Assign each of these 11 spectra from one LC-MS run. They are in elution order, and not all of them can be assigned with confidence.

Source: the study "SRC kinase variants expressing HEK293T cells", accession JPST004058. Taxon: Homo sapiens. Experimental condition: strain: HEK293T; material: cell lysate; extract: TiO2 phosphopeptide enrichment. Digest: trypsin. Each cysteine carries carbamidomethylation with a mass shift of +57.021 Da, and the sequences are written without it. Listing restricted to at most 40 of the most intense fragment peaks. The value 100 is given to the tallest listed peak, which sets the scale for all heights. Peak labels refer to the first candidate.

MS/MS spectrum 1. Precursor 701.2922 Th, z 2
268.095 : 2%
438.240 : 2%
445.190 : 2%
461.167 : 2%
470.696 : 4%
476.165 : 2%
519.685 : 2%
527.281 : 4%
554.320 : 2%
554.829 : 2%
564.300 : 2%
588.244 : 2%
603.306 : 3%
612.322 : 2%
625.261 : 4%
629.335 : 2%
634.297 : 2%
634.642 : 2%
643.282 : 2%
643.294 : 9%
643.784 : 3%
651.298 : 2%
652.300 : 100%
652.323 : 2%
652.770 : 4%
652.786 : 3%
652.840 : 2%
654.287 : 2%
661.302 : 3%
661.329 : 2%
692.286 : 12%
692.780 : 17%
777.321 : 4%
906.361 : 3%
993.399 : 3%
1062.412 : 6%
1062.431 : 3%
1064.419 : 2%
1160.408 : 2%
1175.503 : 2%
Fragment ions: 777.321 -> y(6), 906.361 -> y(7) +E, 993.399 -> y(8) +S, 1160.408 -> y(9) +S(+79.97), 625.261 -> b(5), 1062.412 -> y(9)-H3PO4, 1175.503 -> y(10)-H3PO4, 588.244 -> y(10)-H3PO4 2+, 527.281 -> b(5)-H3PO4, 476.165 -> b(7)-H2O 2+, 519.685 -> b(8)-H2O 2+, 652.300 -> precursor-H3PO4 2+, 692.286 -> precursor-H2O 2+, 692.780 -> precursor-NH3 2+
ID: KLS(+79.97)SETY(+79.97)SQAK
Confidence: probable, 85%
Runners-up: KLS(+79.97)SETYS(+79.97)QAK (unlikely, 5%); KLSS(+79.97)ETY(+79.97)SQAK (unlikely, 5%)
The doubt is over which residue is modified.
Modified residues: phosphorylation on S3 and phosphorylation on Y7
Precursor error: +5.2 ppm
Residues whose order the peaks leave open: K1-L2, T6-K11

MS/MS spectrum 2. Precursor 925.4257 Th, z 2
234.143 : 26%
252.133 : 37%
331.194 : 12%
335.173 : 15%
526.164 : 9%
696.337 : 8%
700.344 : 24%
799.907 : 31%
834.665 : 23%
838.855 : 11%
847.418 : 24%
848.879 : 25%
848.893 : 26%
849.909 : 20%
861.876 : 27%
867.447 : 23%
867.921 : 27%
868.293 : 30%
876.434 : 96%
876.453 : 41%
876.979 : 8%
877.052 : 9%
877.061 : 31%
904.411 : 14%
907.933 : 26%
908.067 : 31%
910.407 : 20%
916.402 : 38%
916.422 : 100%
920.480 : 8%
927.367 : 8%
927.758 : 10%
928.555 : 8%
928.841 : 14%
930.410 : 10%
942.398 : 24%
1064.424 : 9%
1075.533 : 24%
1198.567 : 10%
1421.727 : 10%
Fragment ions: 234.143 -> y(2) +SK, 331.194 -> y(3) +P, 942.398 -> y(9), 252.133 -> b(3) +PGP, 700.344 -> y(15)-H3PO4 2+, 335.173 -> b(4)-H2O, 876.434 -> precursor-H3PO4 2+, 916.422 -> precursor-H2O 2+
ID: PGPTPSGTNVGSSGRS(+79.97)PSK
Confidence: possible, 60%
Runners-up: PGPTPSGTNVGSS(+79.97)GRSPSK (unlikely, 15%); PGPTPSGTNVGS(+79.97)SGRSPSK (unlikely, 5%)
The doubt is over which residue is modified.

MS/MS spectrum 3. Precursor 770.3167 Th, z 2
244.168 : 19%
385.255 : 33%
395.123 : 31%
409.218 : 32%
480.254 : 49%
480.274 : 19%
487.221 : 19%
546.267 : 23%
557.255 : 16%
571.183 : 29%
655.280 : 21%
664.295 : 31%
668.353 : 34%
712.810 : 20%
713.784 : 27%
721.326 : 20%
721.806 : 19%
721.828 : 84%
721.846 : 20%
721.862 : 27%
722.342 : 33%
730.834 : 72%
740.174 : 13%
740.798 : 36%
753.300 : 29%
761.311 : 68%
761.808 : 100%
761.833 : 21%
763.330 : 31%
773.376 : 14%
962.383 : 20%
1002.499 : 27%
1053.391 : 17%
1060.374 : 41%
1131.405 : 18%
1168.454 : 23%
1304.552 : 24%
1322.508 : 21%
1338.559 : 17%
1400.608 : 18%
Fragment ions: 409.218 -> y(3) +FSR, 480.254 -> y(4) +A, 1053.391 -> y(8), 487.221 -> b(4), 1060.374 -> b(8), 1131.405 -> b(9) +A, 721.326 -> precursor-H3PO4 2+, 761.311 -> precursor-H2O 2+, 761.808 -> precursor-NH3 2+
ID: RSENSY(+79.97)QDAFSR
Confidence: likely, 65%
Runners-up: RSENS(+79.97)YQDAFSR (unlikely, 20%)
The doubt is over which residue is modified.

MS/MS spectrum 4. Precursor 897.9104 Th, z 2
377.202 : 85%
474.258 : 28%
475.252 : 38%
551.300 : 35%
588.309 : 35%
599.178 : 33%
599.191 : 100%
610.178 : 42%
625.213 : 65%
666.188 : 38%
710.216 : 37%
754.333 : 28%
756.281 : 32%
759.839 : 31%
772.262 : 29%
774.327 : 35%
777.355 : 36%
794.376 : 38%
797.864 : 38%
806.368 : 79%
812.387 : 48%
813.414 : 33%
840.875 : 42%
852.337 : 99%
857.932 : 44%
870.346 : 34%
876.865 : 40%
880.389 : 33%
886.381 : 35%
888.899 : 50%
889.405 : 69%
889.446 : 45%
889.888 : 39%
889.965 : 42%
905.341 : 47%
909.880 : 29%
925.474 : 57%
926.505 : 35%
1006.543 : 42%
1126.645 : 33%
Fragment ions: 812.387 -> y(6), 925.474 -> y(7) +L, 870.346 -> b(7), 794.376 -> y(6)-H2O, 852.337 -> b(7)-H2O, 888.899 -> precursor-H2O 2+, 889.405 -> precursor-NH3 2+
ID: DEDFYSILSLNS(+79.97)RR
Confidence: unlikely, 35%
Runners-up: DEDFYSILS(+79.97)LNSRR (unlikely, 20%)
The doubt is over which residue is modified.

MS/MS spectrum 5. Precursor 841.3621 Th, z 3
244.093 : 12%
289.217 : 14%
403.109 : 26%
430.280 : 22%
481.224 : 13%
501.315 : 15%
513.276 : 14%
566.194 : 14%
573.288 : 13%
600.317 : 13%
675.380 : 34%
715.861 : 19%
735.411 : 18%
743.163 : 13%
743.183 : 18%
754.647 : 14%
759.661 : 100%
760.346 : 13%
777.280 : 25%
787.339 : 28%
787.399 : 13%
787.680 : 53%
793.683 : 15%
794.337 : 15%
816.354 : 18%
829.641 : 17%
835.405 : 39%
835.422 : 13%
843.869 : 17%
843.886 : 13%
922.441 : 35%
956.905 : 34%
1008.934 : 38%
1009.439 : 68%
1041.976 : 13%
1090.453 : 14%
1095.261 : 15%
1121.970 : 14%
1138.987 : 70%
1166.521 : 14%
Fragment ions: 735.411 -> y(6), 843.869 -> y(15) 2+, 1008.934 -> y(18) 2+ +SQD, 1090.453 -> y(19) 2+ +Y, 1138.987 -> y(20) 2+ +P, 759.661 -> y(20) 3+, 956.905 -> y(17)-NH3 2+, 1009.439 -> y(18) 2+ iso1
ID: GSTPYSQDSAY(+79.97)SSSTTSTSFKPR
Confidence: possible, 40%
Runners-up: GSTPYSQDSAYSSSTTS(+79.97)TSFKPR (unlikely, 5%)
The doubt is over which residue is modified.

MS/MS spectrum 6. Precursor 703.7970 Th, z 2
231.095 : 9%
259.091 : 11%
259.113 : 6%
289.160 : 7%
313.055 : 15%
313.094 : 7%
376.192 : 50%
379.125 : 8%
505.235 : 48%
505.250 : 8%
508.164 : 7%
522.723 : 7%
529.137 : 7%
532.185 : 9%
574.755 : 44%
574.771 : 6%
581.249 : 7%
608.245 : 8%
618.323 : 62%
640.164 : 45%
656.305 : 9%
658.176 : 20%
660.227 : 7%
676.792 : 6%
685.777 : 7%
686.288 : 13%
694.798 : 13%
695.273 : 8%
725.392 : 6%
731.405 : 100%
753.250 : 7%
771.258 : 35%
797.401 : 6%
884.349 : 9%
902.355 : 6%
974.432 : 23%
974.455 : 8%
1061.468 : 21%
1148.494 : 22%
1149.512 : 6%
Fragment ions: 289.160 -> y(2) +NR, 376.192 -> y(3) +S, 505.235 -> y(4) +E, 618.323 -> y(5) +L, 731.405 -> y(6) +I, 974.432 -> y(7) +Y(+79.97), 1061.468 -> y(8) +S, 1148.494 -> y(9) +S, 574.755 -> y(9) 2+, 259.091 -> b(2) +EE, 902.355 -> b(7), 522.723 -> y(8)-NH3 2+, 658.176 -> b(5)-H2O, 771.258 -> b(6)-H2O, 884.349 -> b(7)-H2O, 231.095 -> a(2), 694.798 -> precursor-H2O 2+, 695.273 -> precursor-NH3 2+
ID: EESSY(+79.97)ILESNR
Confidence: confident, 99%
Modified residues: phosphorylation on Y5
Precursor error: +2.3 ppm
Residues whose order the peaks leave open: N10-R11

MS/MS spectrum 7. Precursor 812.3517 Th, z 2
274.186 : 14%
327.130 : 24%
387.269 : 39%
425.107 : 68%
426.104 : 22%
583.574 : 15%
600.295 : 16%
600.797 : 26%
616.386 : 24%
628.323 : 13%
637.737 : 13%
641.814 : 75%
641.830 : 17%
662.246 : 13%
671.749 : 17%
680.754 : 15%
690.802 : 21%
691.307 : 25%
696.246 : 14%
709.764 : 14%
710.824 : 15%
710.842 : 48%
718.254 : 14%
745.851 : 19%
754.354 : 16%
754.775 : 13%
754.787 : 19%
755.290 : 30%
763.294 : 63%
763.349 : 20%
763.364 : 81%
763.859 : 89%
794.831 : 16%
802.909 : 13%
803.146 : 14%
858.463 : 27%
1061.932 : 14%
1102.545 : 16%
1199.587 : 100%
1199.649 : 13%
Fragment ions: 274.186 -> y(2) +VR, 387.269 -> y(3) +I, 858.463 -> y(7), 1102.545 -> y(9) +DE, 1199.587 -> y(10) +P, 600.295 -> y(10) 2+, 690.802 -> y(11) 2+ +T(+79.97), 425.107 -> b(3) +DQT(+79.97), 641.814 -> y(11)-H3PO4 2+, 327.130 -> b(3)-H3PO4, 763.364 -> precursor-H3PO4 2+, 691.307 -> y(11) 2+ iso1, 763.859 -> precursor-H3PO4 2+ iso1
ID: DQT(+79.97)PDENEEVIVR
Confidence: confident, 99%
Modified residues: phosphorylation on T3
Precursor error: +3.9 ppm
Residues whose order the peaks leave open: D1-Q2, D5-E6, N7-V10, V12-R13

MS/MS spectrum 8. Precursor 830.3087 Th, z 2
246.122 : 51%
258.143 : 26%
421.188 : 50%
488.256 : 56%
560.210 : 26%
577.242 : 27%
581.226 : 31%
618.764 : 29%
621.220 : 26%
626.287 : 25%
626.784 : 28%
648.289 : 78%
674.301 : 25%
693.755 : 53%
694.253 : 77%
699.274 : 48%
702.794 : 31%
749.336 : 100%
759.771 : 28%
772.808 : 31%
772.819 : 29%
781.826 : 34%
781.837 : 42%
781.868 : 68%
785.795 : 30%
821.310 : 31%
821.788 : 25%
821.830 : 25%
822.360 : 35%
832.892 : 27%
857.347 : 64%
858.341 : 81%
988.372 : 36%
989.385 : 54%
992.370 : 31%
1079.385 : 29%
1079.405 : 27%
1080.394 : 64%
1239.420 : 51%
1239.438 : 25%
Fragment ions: 488.256 -> y(4), 648.289 -> y(5) +C, 749.336 -> y(6) +T, 992.370 -> y(7) +Y(+79.97), 1079.405 -> y(8) +S, 1239.420 -> y(9) +C, 693.755 -> y(10) 2+ +F, 421.188 -> b(3) +CLF, 581.226 -> b(4) +C, 821.310 -> precursor-H2O 2+, 821.788 -> precursor-NH3 2+, 694.253 -> y(10) 2+ iso1
ID: CLFCSY(+79.97)TCGQQR
Confidence: confident, 98%
Modified residues: phosphorylation on Y6
Precursor error: -0.7 ppm
Residues whose order the peaks leave open: C1-L2, G9-R12

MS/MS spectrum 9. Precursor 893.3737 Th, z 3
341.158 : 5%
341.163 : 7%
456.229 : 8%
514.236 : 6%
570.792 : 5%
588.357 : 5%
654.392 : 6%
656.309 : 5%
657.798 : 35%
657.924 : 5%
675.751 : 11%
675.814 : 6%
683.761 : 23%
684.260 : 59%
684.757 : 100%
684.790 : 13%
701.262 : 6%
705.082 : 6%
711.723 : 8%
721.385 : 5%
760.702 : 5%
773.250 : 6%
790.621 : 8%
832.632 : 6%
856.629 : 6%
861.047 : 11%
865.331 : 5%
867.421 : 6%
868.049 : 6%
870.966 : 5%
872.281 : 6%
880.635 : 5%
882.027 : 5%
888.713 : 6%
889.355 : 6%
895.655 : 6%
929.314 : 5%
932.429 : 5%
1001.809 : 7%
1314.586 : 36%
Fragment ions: 456.229 -> y(4), 929.314 -> y(7) +DY(+79.97)D, 341.158 -> b(3)-H3PO4
ID: RDS(+79.97)FDDRGPSLNPVLDY(+79.97)DHGSR
Confidence: possible, 45%
Runners-up: RDSFDDRGPS(+79.97)LNPVLDY(+79.97)DHGSR (unlikely, 10%)
The doubt is over which residue is modified.

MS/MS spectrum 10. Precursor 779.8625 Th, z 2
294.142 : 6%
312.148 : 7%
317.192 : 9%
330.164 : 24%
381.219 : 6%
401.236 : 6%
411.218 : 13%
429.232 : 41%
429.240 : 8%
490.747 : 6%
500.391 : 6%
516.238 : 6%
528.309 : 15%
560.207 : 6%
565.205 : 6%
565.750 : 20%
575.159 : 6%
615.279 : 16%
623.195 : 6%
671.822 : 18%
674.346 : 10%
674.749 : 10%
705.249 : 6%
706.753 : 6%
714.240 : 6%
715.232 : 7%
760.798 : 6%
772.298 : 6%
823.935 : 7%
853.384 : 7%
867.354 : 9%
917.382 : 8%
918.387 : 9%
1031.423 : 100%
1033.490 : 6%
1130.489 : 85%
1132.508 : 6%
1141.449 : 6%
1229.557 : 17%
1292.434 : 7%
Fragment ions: 317.192 -> y(3) +AAR, 674.346 -> y(6) +EDL, 917.382 -> y(7) +Y(+79.97), 1031.423 -> y(8) +N, 1130.489 -> y(9) +V, 565.750 -> y(9) 2+, 1229.557 -> y(10) +V, 615.279 -> y(10) 2+, 671.822 -> y(11) 2+ +L, 330.164 -> b(3) +ESL, 429.232 -> b(4) +V, 528.309 -> b(5) +V, 411.218 -> b(4)-H2O, 867.354 -> b(7)-H2O, 401.236 -> a(4), 918.387 -> y(7) iso1
ID: ESLVVNY(+79.97)EDLAAR
Confidence: confident, 99%
Modified residues: phosphorylation on Y7
Precursor error: +1.8 ppm
Residues whose order the peaks leave open: E1-S2, E8-L10, A11-R13

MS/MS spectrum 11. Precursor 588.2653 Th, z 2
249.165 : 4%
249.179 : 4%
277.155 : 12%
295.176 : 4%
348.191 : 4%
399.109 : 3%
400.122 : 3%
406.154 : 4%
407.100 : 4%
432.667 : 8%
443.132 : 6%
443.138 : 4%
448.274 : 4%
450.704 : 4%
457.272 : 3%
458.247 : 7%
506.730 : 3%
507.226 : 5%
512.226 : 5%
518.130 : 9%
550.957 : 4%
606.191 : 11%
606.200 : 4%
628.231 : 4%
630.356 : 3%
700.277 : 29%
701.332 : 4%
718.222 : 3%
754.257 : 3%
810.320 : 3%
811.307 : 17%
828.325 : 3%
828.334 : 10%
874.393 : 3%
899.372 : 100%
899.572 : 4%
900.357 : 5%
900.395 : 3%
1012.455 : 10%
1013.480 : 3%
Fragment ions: 700.277 -> y(4), 828.334 -> y(5) +Q, 899.372 -> y(6) +A, 1012.455 -> y(7) +L, 506.730 -> y(7) 2+, 277.155 -> b(2) +YL, 348.191 -> b(3) +A, 811.307 -> y(5)-NH3, 406.154 -> y(5)-NH3 2+, 407.100 -> internal Y(+79.97)Y, 443.132 -> internal AQY(+79.97), 606.200 -> internal AQY(+79.97)Y
ID: YLAQY(+79.97)YFK
Confidence: possible, 55%
Runners-up: YLAQYY(+79.97)FK (possible, 45%)
The doubt is over which residue is modified.